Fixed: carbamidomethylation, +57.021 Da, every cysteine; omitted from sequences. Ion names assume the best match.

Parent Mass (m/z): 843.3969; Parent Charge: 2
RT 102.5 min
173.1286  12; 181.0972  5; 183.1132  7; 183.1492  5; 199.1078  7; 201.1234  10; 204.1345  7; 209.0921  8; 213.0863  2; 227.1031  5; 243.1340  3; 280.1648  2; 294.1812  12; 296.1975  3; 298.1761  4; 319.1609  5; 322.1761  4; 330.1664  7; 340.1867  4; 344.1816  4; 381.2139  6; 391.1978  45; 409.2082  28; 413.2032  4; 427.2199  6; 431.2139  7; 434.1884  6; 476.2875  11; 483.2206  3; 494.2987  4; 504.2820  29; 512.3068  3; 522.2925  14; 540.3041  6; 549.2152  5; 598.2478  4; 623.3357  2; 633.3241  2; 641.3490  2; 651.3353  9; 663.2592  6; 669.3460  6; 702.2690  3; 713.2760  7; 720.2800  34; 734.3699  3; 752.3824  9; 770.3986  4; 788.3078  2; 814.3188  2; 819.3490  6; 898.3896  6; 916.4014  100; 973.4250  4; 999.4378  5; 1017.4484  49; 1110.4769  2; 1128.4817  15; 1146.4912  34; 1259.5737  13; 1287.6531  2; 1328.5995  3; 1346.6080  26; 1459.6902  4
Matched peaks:
204.1345,y2 +GK
319.1609,y3 +D
434.1884,y4 +D
549.2152,y5 +D
663.2592,y6 +N
720.2800,y7 +G
819.3490,y8 +V
916.4014,y9 +P
1017.4484,y10 +T
1146.4912,y11 +E
1259.5737,y12 +L
1346.6080,y13 +S
1459.6902,y14 +I
227.1031,b2 +EP
340.1867,b3 +I
427.2199,b4 +S
540.3041,b5 +L
669.3460,b6 +E
770.3986,b7 +T
702.2690,y7-18
898.3896,y9-18
999.4378,y10-18
1128.4817,y11-18
1328.5995,y13-18
209.0921,b2-18
322.1761,b3-18
409.2082,b4-18
522.2925,b5-18
651.3353,b6-18
752.3824,b7-18
199.1078,a2
512.3068,a5
641.3490,a6
173.1286,internal-IS-28
183.1132,internal-IS-18
201.1234,internal-IS
243.1340,internal-LE
280.1648,internal-PIS-18
298.1761,internal-PIS
330.1664,internal-SLE
344.1816,internal-LET
431.2139,internal-SLET
483.2206,internal-PVGND
598.2478,internal-PVGNDD
Top candidate: EPISLETPVGNDDDGK
Confidence in the match: almost certain
Elemental formula: C70H112N18O30 | Theoretical neutral mass: 1684.7792 Da | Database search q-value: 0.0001 | Protein: RNA polymerase sigma factor RpoD (rpoD, P55993) | Position in protein: 560-575 | Taxon: Helicobacter pylori | Neutral mass: 1684.779 Da

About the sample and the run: The sample was digested using trypsin.